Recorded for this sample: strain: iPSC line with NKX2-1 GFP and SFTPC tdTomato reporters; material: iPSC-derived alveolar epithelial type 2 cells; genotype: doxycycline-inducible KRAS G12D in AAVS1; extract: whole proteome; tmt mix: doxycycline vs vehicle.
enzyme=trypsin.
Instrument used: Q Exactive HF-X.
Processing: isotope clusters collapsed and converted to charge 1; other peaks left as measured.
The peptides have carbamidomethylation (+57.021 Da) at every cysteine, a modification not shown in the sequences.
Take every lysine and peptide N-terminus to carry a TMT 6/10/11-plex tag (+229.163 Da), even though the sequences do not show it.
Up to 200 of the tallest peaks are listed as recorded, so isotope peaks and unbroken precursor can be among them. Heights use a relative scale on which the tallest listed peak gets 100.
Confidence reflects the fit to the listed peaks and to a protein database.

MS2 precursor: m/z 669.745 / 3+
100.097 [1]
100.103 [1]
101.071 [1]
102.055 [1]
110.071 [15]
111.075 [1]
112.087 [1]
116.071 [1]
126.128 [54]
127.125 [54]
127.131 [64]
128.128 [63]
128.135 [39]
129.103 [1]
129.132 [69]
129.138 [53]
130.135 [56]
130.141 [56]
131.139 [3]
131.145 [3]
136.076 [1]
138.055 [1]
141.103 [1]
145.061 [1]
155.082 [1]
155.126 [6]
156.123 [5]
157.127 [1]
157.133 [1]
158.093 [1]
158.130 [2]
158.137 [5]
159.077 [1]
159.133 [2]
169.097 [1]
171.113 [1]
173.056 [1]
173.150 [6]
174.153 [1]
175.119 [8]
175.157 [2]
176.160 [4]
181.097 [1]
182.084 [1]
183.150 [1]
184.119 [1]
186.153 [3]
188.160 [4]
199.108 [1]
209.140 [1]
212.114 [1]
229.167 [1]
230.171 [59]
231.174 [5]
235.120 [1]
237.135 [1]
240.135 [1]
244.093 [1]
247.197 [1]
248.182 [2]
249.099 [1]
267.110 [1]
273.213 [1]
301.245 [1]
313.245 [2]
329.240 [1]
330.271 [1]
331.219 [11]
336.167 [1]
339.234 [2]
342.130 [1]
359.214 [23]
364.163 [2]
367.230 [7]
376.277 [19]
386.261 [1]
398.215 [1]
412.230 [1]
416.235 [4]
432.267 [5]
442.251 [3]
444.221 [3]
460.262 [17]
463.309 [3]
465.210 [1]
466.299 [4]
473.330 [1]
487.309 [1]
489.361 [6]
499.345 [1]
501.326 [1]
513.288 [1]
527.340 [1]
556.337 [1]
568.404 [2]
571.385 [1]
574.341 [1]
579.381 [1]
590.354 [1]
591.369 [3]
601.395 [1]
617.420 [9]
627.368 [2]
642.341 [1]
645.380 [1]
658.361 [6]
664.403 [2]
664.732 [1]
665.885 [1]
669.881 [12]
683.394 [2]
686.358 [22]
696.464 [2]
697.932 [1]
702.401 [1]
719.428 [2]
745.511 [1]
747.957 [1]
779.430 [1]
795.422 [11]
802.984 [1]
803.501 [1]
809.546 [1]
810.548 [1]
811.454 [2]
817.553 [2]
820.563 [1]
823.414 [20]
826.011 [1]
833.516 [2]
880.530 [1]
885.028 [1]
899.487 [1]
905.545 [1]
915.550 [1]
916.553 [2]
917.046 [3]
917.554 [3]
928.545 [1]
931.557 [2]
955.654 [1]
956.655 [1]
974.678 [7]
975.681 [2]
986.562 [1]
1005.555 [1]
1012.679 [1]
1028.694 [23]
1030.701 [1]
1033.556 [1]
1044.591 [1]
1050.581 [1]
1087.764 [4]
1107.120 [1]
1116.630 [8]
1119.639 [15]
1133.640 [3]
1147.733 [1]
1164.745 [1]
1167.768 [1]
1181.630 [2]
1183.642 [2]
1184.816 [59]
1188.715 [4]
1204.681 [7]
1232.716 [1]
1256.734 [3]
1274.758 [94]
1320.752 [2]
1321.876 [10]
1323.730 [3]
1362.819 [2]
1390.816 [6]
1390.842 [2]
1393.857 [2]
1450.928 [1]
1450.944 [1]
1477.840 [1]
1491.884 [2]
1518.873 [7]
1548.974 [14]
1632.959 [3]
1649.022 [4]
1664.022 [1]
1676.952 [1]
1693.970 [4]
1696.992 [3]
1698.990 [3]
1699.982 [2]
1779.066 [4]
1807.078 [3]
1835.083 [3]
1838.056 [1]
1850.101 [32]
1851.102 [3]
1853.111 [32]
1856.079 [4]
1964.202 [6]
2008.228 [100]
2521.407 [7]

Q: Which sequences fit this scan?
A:
  ETPEHPLKQIK 99%

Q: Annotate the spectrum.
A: 101.071 is immonium Q; 102.055 is immonium E; 110.071 is immonium H; 111.075 is immonium H isotope; 126.128 is tag reporter; 127.125 is tag reporter; 127.131 is tag reporter; 128.128 is tag reporter; 128.135 is tag reporter; 129.132 is tag reporter; 129.138 is tag reporter; 130.135 is tag reporter; 130.141 is tag reporter; 131.139 is tag reporter; 131.145 is tag reporter; 230.171 is cleaved tag; 231.174 is cleaved tag isotope; 331.219 is a1; 359.214 is b1; 364.163 is PEH internal; 376.277 is y1; 432.267 is a2; 442.251 is b2-H2O; 460.262 is b2; 465.210 is TPEH internal; 489.361 is y2; 568.404 is PLK internal; 617.420 is y3; 658.361 is a4; 686.358 is b4; 696.464 is PLKQ internal; 795.422 is a5; 809.546 is PLKQI internal; 823.414 is b5; 931.557 is PEHPLK internal; 974.678 is y4; 975.681 is y4 isotope; 1005.555 is a7; 1033.556 is b7; 1087.764 is y5; 1184.816 is y6; 1321.876 is y7; 1362.819 is a8; 1390.816 is b8; 1450.928 is y8; 1518.873 is b9; 1649.022 is y10

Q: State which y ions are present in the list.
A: y1, y2, y3, y4, y5, y6, y7, y8 and y10.